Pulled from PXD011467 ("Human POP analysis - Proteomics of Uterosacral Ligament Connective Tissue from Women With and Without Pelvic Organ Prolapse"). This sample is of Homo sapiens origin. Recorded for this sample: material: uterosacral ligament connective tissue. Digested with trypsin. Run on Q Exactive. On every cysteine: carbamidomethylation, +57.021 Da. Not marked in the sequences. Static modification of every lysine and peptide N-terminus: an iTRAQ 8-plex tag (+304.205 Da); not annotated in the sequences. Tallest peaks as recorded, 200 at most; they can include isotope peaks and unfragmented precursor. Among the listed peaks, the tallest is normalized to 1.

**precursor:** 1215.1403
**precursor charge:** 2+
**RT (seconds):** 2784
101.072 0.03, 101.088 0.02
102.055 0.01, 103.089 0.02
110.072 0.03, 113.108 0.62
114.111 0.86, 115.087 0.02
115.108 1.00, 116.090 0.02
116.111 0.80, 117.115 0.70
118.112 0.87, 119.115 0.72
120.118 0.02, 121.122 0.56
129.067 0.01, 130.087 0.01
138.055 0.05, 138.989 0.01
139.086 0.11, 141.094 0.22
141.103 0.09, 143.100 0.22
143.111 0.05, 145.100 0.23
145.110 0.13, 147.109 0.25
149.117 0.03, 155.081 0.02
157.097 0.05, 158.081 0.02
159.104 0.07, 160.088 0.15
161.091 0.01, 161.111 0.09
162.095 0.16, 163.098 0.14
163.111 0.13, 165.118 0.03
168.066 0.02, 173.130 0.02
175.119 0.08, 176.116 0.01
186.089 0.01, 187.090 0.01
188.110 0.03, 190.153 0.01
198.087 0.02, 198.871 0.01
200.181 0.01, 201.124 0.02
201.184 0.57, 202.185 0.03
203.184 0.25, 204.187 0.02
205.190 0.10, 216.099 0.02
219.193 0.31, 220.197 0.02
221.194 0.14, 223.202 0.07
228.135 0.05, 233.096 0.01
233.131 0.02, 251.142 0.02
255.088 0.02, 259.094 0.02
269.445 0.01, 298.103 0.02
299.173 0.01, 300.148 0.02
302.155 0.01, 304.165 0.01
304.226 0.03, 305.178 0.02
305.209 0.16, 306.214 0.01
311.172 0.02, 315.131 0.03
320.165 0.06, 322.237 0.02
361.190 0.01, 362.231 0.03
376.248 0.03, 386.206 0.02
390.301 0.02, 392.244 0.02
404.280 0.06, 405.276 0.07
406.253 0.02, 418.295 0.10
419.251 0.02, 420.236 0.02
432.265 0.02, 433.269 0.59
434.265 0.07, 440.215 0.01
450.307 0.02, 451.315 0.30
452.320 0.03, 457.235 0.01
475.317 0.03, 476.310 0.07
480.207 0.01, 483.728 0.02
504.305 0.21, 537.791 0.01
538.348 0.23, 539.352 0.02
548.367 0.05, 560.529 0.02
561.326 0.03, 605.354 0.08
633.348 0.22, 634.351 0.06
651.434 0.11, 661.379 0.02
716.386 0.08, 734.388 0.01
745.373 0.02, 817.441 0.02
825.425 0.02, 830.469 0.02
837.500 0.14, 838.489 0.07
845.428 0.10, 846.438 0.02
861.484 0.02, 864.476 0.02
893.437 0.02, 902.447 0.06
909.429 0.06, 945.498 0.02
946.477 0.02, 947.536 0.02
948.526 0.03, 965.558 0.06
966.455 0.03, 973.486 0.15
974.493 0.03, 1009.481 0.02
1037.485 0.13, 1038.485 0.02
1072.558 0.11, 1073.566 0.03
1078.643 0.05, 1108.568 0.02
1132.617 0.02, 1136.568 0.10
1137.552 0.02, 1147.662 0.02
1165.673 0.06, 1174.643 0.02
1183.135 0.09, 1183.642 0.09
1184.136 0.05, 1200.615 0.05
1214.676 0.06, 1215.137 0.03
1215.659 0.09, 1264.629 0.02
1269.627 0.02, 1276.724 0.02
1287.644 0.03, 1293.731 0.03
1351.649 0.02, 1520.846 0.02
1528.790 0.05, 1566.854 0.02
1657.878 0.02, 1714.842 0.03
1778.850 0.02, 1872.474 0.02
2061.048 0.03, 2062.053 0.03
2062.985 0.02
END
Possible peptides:
#1 QAEM(ox)EGAVQSIQGELSK: near certain
Modifications: oxidation on M4; Mass error: -2.8 ppm; Intensity explained: 61%; Bonds covered: 14 of 16; Species: Homo sapiens; Neutral mass: 2428.266 Da; Order not shown by the fragments: M4-E5, G13-E14
Fragment assignments: 101.072 = imm Q; 102.055 = imm E; 113.108 = tag reporter; 114.111 = tag reporter; 115.108 = tag reporter; 116.111 = tag reporter; 117.115 = tag reporter; 118.112 = tag reporter; 119.115 = tag reporter; 120.118 = tag reporter; 121.122 = tag reporter; 228.135 = GAV internal; 299.173 = AVQ internal; 315.131 = QGE internal; 386.206 = AVQS internal; 405.276 = a1; 433.269 = b1; 451.315 = y1; 452.320 = y1 M+1; 476.310 = a2; 504.305 = b2; 538.348 = y2; 539.352 = y2 M+1; 605.354 = a3; 633.348 = b3; 634.351 = b3 M+1; 651.434 = y3; 716.386 = b4-CH4SO; 837.500 = y5; 845.428 = b5-CH4SO; 846.438 = b5-CH4SO M+1; 902.447 = b6-CH4SO; 909.429 = b5; 947.536 = y6-H2O; 948.526 = y6-NH3; 965.558 = y6; 966.455 = b6; 973.486 = b7-CH4SO; 974.493 = b7-CH4SO M+1; 1037.485 = b7; 1038.485 = b7 M+1; 1072.558 = b8-CH4SO; 1073.566 = b8-CH4SO M+1; 1078.643 = y7; 1108.568 = a8; 1136.568 = b8; 1147.662 = y8-H2O; 1165.673 = y8; 1200.615 = b9-CH4SO; 1215.137 = parent 2+; 1264.629 = b9; 1276.724 = y9-NH3; 1287.644 = b10-CH4SO; 1293.731 = y9; 1351.649 = b10; 1520.846 = y12; 1528.790 = b12-CH4SO; 1778.850 = b14